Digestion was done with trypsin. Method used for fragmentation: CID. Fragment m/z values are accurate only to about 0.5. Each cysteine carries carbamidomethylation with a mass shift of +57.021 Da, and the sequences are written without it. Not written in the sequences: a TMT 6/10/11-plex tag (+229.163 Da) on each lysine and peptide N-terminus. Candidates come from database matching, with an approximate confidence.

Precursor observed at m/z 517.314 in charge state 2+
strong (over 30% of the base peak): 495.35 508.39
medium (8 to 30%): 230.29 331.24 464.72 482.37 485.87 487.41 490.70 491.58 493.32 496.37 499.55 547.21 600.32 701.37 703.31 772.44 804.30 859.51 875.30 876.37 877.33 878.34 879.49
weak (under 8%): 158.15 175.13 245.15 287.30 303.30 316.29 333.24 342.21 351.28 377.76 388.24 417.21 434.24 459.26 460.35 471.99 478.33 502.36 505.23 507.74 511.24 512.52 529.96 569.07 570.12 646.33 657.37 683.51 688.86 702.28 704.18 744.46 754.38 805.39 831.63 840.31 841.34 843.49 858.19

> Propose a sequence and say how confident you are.
  TGVLTASR | 99%

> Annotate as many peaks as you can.
ion	m/z
y1	175.13
y3	333.24
y4	434.24
y5	547.21
y6	646.33
y7	703.31
b1	331.24
b2	388.24
b3	487.41
b4	600.32
b5	701.37
b6	772.44
b7	859.51
y2-NH3	245.15
y4-NH3	417.21
b5-H2O	683.51
b6-H2O	754.38
b7-H2O	841.34
a1	303.30
a3	459.26
parent-H2O(2+)	508.39
b5 iso1	702.28
y7 iso1	704.18

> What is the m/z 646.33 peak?
m/z 646.33 = y6; the last 6 residues (VLTASR), charge 1+.

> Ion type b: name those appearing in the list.
b1, b2, b3, b4, b5, b6 and b7.